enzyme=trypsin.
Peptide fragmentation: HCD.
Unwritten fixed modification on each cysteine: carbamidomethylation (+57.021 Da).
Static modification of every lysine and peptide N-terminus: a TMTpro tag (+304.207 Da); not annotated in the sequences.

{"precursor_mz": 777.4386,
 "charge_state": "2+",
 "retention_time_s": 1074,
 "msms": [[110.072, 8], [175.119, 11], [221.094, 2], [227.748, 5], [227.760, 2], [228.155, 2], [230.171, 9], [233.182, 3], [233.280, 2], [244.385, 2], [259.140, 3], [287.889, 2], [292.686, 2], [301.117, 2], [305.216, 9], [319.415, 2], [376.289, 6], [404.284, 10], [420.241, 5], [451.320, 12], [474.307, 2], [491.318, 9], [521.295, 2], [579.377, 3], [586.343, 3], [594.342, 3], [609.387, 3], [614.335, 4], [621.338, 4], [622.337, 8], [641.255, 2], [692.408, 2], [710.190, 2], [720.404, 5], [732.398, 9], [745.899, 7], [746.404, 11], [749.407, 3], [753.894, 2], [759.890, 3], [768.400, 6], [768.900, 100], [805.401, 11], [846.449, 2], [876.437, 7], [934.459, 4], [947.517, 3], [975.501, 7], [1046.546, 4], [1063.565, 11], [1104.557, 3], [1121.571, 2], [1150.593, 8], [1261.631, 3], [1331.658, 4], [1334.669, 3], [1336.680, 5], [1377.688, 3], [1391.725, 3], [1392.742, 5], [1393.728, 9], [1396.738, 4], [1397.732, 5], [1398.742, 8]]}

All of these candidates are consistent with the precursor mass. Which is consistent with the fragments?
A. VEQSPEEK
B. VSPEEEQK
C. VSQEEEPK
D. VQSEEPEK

B, i.e. VSPEEEQK. b and y ions matched: 3 for A, 8 for B, 5 for C and 3 for D.

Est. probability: 0.95
Explained peaks: 451.320 (y1), 579.377 (y2), 1063.565 (y6), 1150.593 (y7), 404.284 (b1), 491.318 (b2), 846.449 (b5), 975.501 (b6), 1046.546 (y6-NH3), 376.289 (a1), 305.216 (intact tag)